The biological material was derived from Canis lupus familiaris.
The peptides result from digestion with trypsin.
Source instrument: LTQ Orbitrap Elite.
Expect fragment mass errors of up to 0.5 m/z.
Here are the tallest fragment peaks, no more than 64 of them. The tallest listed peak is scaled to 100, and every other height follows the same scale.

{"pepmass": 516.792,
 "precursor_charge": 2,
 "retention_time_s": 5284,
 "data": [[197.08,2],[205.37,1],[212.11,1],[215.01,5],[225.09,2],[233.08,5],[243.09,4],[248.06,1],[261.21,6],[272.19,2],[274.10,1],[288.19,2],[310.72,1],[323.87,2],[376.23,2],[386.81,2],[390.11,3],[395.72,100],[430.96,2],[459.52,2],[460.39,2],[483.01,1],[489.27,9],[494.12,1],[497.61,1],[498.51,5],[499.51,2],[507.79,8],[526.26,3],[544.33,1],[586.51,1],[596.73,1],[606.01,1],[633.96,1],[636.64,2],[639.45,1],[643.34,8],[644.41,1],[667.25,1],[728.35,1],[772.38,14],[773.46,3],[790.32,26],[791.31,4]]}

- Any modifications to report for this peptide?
  No modification to report.

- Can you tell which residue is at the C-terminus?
  That is lysine (K).

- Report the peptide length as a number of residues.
  9 residues.

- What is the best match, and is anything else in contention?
  1) ELPGFLQTK	99%

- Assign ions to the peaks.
  y7(2+)	395.72
y7	790.32
y7-18	772.38
y4	489.27
precursor-18(2+)	507.79
a2	215.01
y7 isotope	791.31
b2	243.09
b5-18	526.26
y7-18(2+)	386.81
b2-18	225.09

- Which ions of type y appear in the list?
  y4 and y7.

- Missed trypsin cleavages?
  There are none.

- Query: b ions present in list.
  b2.